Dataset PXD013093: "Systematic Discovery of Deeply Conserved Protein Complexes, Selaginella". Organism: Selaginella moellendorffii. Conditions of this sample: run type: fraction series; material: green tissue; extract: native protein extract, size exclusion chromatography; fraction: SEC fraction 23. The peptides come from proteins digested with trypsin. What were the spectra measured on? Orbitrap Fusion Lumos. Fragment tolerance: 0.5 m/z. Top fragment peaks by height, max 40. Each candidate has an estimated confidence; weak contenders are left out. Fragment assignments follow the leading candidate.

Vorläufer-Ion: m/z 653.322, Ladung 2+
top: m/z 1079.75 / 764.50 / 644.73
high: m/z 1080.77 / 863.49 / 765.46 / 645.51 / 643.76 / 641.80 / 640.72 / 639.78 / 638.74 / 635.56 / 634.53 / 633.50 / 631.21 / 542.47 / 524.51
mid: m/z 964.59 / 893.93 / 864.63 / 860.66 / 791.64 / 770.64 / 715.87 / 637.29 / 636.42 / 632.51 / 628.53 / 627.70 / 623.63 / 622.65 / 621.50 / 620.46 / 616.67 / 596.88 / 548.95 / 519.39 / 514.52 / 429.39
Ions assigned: 519.39 (y5), 633.50 (y6), 764.50 (y7), 863.49 (y8), 964.59 (y9), 1079.75 (y10), 596.88 (y11++), 542.47 (b5), 524.51 (b5-H2O), 514.52 (a5), 644.73 (parent-H2O++), 634.53 (y6 M+1), 765.46 (y7 M+1), 864.63 (y8 M+1), 1080.77 (y10 M+1)
Ranked matches: {"IIDTVMNGEEGK": "confident, 99%"}
Mods: none
Formula: C54H92N14O21S
Calculated mass: 1304.6282 Da
Intensity explained: 60%
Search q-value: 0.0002
Organism: Selaginella moellendorffii
Neutral mass: 1304.629 Da
Residues whose order the peaks leave open: G8-K12